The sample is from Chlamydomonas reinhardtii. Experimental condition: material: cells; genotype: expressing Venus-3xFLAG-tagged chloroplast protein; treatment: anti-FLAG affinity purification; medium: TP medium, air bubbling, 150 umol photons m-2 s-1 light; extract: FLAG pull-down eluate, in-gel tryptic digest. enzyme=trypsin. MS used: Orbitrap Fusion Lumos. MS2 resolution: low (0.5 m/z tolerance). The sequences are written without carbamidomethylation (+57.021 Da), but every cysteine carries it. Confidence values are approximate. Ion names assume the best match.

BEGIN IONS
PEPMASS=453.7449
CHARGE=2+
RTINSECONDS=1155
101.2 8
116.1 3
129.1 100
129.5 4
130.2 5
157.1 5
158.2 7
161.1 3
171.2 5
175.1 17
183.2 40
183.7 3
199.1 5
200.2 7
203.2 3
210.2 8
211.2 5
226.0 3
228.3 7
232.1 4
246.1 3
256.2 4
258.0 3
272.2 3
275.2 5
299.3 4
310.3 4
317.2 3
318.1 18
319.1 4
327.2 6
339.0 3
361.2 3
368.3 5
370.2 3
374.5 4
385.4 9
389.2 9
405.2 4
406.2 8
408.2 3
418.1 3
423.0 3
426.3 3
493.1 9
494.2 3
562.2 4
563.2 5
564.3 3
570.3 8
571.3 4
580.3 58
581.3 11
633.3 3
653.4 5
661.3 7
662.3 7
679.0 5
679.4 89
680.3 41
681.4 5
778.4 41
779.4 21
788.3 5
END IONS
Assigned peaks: y6 679.4; y5 580.3; y7 778.4; y6 13C 680.3; y7 13C 779.4; y2-NH3 318.1; y1 175.1; y5 13C 581.3; y3-NH3 389.2; y4 493.1; a1 101.2; y3 406.2; b2-H2O 210.2; b2 228.3; a2 200.2; y1-NH3 158.2; b3 327.2; y5-NH3 563.2; y1-H2O 157.1; a3 299.3; b3-NH3 310.3; y2-H2O 317.2; y4 13C 494.2
Shortlist:
1. KVVSSACR: almost certain
Molecular formula: C36H67N13O12S; Monoisotopic mass: 905.4753 Da; Source protein: Uncharacterized protein (CHLRE_12g535851v5, A0A2K3D552); Residues: 184-191; Species: Chlamydomonas reinhardtii; Neutral mass: 905.475 Da; Residues whose order the peaks leave open: A6-C7